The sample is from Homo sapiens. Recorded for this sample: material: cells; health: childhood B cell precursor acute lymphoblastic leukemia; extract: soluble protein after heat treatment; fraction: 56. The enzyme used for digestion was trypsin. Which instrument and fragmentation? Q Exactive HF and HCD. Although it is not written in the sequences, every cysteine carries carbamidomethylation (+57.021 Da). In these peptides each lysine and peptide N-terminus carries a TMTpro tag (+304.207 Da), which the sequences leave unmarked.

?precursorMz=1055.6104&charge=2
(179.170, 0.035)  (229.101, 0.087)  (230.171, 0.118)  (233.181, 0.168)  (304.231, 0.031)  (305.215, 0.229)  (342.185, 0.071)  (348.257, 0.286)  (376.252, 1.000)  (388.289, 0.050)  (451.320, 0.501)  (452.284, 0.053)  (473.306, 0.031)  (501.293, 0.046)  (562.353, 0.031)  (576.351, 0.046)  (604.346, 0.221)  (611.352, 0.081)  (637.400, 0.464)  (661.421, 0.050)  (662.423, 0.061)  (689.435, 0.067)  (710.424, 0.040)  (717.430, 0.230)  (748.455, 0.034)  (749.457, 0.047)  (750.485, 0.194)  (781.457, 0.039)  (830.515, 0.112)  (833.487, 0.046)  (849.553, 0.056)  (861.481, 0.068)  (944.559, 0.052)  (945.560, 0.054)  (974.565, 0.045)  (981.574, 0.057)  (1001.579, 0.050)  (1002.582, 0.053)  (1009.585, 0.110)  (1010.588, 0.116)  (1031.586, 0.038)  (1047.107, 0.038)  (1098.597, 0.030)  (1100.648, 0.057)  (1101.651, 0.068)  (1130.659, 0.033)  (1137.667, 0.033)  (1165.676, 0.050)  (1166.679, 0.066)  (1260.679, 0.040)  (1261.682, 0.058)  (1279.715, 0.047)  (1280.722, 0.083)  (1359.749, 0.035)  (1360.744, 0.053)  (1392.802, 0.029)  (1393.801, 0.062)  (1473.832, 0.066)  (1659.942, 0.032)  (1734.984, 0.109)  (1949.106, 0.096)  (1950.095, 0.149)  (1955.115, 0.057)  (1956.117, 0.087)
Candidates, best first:
  APMILNGVCVIWK with an M+1 precursor [85%]
Formula: C85[13C]14H163N19[15N]4O22S2
Protein's organism: Homo sapiens
Precursor neutral mass: 2109.206 Da (M+1 peak)
Assignments: [(451.320, "y1"), (637.400, "y2"), (750.485, "y3"), (849.553, "y4"), (1009.585, "y5"), (1165.676, "y7"), (1279.715, "y8"), (1392.802, "y9"), (376.252, "b1"), (473.306, "b2"), (604.346, "b3"), (717.430, "b4"), (830.515, "b5"), (944.559, "b6"), (1001.579, "b7"), (1100.648, "b8"), (1260.679, "b9"), (1359.749, "b10"), (348.257, "a1"), (576.351, "a3"), (689.435, "a4"), (229.101, "internal PM"), (342.185, "internal PMI"), (305.215, "intact tag"), (945.560, "b6 isotope"), (1002.582, "b7 isotope"), (1010.588, "y5 isotope"), (1101.651, "b8 isotope"), (1166.679, "y7 isotope"), (1261.682, "b9 isotope"), (1280.722, "y8 isotope"), (1360.744, "b10 isotope"), (1393.801, "y9 isotope")]